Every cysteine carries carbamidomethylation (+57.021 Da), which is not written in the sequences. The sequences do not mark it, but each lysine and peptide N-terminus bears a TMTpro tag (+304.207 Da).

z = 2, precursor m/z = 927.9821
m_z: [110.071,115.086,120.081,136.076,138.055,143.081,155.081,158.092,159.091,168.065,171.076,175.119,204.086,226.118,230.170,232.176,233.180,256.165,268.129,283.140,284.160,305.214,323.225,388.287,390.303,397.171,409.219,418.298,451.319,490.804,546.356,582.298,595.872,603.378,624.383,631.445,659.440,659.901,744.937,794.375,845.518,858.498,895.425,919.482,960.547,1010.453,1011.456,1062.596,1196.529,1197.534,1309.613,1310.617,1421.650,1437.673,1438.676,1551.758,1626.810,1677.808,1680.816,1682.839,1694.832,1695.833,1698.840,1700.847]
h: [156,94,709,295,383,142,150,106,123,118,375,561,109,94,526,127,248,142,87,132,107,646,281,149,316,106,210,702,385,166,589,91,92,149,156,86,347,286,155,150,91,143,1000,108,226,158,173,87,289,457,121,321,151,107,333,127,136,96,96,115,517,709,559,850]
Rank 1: LQIWDTAGQESFR, secure, 99%
Modifications: only the fixed ones | Formula: C77[13C]7H128N20[15N]2O25 | Calculated mass: 1853.9597 Da | Mass error: -5.4 ppm | Share of listed intensity explained: 40% | Bond coverage: 8 of 12
Peak labels: immonium F (120.081) | y1-NH3 (158.092) | immonium W (159.091) | y1 (175.119) | cleaved tag (305.214) | a1 (390.303) | y3 (409.219) | b1 (418.298) | b2 (546.356) | a3 (631.445) | b3 (659.440) | y7 (794.375) | b4 (845.518) | y8 (895.425) | b5 (960.547) | y9 (1010.453) | y9 13C (1011.456) | y10 (1196.529) | y11 (1309.613) | y12 (1437.673)

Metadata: Source species: Homo sapiens. Cleavage enzyme: trypsin. Precursors were fragmented using HCD; instrument: Orbitrap Exploris 480.